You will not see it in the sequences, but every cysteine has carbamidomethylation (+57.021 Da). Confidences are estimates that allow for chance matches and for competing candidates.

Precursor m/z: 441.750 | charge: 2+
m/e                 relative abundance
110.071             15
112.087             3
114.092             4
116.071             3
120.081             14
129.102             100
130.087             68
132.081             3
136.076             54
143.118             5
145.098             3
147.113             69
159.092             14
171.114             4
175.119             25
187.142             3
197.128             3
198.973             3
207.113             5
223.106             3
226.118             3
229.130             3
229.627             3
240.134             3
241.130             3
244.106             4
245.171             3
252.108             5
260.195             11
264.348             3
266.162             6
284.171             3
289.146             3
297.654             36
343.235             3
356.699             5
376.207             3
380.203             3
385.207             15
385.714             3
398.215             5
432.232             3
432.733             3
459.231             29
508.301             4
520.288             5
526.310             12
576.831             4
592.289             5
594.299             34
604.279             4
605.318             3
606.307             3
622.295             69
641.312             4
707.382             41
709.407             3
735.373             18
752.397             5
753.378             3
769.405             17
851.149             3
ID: IGWKNHK
Chance of being right: 99%
Formula: C41H63N13O9; Intensity explained: 44%; Backbone bonds with an ion: 6 of 6; Protein: Sterol carrier protein 2 (SCP2, P22307); Protein's organism: Homo sapiens; Neutral mass: 881.485 Da; Stretches of unproven order: none
Ions assigned: 110.07 (imm H) | 129.10 (y1-H2O) | 130.09 (y1-NH3) | 143.12 (a2) | 147.11 (y1) | 159.09 (imm W) | 171.11 (b2) | 266.16 (y2-H2O) | 284.17 (y2) | 356.70 (y5^2+) | 380.20 (y3-H2O) | 385.21 (y6^2+) | 398.22 (y3) | 508.30 (y4-H2O) | 526.31 (y4) | 752.40 (y6-NH3) | 769.41 (y6)

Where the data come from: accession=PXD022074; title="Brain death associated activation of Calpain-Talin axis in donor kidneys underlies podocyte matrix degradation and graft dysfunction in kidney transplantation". Sample from Homo sapiens. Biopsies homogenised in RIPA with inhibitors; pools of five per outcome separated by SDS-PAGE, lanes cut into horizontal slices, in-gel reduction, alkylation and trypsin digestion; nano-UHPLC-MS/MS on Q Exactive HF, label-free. The sample: run type: fraction series; material: kidney cortex biopsy, pooled; fraction: gel slice 14. Proteins were digested with trypsin. Data acquired on Q Exactive HF.